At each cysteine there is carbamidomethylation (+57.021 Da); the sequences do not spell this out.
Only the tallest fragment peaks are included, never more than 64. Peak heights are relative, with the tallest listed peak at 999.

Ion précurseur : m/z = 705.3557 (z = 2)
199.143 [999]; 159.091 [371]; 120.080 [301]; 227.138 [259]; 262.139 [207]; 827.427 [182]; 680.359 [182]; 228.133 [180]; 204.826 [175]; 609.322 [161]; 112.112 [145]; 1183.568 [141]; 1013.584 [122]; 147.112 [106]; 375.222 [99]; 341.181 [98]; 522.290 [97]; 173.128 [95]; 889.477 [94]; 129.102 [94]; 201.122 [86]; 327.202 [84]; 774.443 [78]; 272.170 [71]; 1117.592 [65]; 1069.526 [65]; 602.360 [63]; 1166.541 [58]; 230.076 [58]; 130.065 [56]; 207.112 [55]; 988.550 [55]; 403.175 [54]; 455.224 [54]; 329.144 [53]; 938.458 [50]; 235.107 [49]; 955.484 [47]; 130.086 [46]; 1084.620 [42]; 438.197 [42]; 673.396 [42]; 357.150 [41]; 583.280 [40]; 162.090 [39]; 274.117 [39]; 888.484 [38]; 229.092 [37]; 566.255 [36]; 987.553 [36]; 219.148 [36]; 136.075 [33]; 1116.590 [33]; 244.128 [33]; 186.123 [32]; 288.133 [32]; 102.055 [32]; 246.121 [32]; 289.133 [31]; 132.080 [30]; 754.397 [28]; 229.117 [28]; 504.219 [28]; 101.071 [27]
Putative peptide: [Delta:H(2)C(2)]-SLNNQFASFIDK
Confidence in the match: 65%
Not ruled out: none of these (confidence 35%)
Observed mass: 1408.697 Da
Annotation:
199.143 [999] [a2]; 159.091 [371] [none]; 120.080 [301] [immonium F]; 227.138 [259] [b2]; 262.139 [207] [y2]; 827.427 [182] [y7]; 680.359 [182] [y6]; 228.133 [180] [internal LN]; 204.826 [175] [none]; 609.322 [161] [y5]; 112.112 [145] [none]; 1183.568 [141] [y10]; 1013.584 [122] [none]; 147.112 [106] [y1]; 375.222 [99] [y3]; 341.181 [98] [b3]; 522.290 [97] [y4]; 173.128 [95] [none]; 889.477 [94] [none]; 129.102 [94] [y1-H2O]; 201.122 [86] [internal ID-CO]; 327.202 [84] [none]; 774.443 [78] [none]; 272.170 [71] [none]; 1117.592 [65] [none]; 1069.526 [65] [y9]; 602.360 [63] [none]; 1166.541 [58] [y10-NH3]; 230.076 [58] [none]; 130.065 [56] [none]; 207.112 [55] [internal SF-CO]; 988.550 [55] [none]; 403.175 [54] [none]; 455.224 [54] [b4]; 329.144 [53] [none]; 938.458 [50] [y8-NH3]; 235.107 [49] [internal SF]; 955.484 [47] [y8]; 130.086 [46] [y1-NH3]; 1084.620 [42] [none]; 438.197 [42] [b4-NH3]; 673.396 [42] [none]; 357.150 [41] [internal NNQ]; 583.280 [40] [b5]; 162.090 [39] [none]; 274.117 [39] [none]; 888.484 [38] [none]; 229.092 [37] [internal NN]; 566.255 [36] [b5-NH3]; 987.553 [36] [none]; 219.148 [36] [none]; 136.075 [33] [none]; 1116.590 [33] [none]; 244.128 [33] [y2-H2O]; 186.123 [32] [none]; 288.133 [32] [none]; 102.055 [32] [none]; 246.121 [32] [none]; 289.133 [31] [none]; 132.080 [30] [none]; 754.397 [28] [none]; 229.117 [28] [internal ID]; 504.219 [28] [internal NNQF]; 101.071 [27] [immonium Q]

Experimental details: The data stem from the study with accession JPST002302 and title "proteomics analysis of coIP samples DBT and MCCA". The sample analysed here came from Mus musculus. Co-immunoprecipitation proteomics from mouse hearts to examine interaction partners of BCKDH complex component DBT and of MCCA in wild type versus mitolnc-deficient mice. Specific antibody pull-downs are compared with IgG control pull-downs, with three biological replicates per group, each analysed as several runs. Sample details: genotype: wild type; treatment: anti-DBT antibody pull-down. Protein digestion was performed with trypsin. Acquisition details: instrument Q Exactive, fragmentation HCD.